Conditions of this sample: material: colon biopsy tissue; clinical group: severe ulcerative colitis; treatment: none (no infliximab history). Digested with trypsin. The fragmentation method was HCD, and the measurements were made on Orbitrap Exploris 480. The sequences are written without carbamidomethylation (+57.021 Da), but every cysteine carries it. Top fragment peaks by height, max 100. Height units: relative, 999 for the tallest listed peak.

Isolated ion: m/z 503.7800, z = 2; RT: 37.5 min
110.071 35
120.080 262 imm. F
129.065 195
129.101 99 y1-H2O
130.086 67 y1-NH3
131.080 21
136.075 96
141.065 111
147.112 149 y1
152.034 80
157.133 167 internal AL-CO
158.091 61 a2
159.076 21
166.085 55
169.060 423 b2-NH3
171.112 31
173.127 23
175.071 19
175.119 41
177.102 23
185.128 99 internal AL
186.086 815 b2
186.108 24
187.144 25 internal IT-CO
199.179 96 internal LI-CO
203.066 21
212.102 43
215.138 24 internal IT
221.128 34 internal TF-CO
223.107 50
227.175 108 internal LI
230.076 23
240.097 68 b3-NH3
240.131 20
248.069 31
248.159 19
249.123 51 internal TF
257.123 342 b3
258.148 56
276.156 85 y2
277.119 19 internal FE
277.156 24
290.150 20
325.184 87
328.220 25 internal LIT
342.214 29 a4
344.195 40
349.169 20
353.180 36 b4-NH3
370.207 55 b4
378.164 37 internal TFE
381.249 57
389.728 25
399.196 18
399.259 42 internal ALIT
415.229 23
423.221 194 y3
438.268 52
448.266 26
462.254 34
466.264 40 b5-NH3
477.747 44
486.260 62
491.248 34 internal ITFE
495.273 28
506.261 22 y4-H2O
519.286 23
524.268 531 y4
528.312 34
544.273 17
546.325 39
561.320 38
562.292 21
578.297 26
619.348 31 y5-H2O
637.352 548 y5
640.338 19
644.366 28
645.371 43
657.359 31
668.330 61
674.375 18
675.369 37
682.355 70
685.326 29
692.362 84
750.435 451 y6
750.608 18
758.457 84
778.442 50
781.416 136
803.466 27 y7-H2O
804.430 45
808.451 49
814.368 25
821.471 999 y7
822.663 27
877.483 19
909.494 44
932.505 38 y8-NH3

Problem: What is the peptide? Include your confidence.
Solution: {"GQALITFEK": 0.99}

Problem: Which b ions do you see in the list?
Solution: b2, b3 and b4.

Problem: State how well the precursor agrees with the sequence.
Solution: Calculated m/z: 503.7820; error: -4.0 ppm.

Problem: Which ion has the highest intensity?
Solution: m/z 821.471: y7, the last 7 residues (ALITFEK), charge 1+.